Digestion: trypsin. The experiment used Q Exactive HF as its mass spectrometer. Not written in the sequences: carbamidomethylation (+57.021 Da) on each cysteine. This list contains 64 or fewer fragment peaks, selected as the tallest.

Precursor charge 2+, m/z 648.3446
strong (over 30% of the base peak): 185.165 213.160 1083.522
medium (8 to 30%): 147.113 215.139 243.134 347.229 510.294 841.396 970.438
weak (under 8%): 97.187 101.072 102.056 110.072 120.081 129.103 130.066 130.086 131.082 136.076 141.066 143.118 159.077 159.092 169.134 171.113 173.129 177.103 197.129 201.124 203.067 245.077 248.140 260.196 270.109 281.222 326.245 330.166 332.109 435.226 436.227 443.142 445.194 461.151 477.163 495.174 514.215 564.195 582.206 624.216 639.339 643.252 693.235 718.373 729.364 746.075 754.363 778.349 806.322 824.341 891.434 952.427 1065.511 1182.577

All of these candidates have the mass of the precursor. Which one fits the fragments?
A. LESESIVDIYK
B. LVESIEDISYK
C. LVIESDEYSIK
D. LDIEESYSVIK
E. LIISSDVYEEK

Best fit: C
Match counts for b and y ions: 4 for A, 6 for B, 11 for C, 3 for D and 2 for E.

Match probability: 99%
Explained peaks: 185.165 -> a2 | 213.160 -> b2 | 1083.522 -> y9 | 970.438 -> y8 | 841.396 -> y7 | 215.139 -> int(IE-CO) | 243.134 -> int(IE) | 347.229 -> y3 | 147.113 -> y1 | 510.294 -> y4 | 639.339 -> y5 | 136.076 -> imm(Y) | 129.103 -> y1-H2O | 102.056 -> imm(E) | 952.427 -> y8-H2O | 332.109 -> int(ESD) | 754.363 -> y6 | 260.196 -> y2 | 326.245 -> b3 | 130.086 -> y1-NH3 | 461.151 -> int(ESDE) | 245.077 -> int(DE) | 173.129 -> int(SI-CO) | 330.166 -> int(IES) | 445.194 -> int(IESD) | 1065.511 -> y9-H2O | 495.174 -> int(SDEY) | 201.124 -> int(SI) | 203.067 -> int(SD)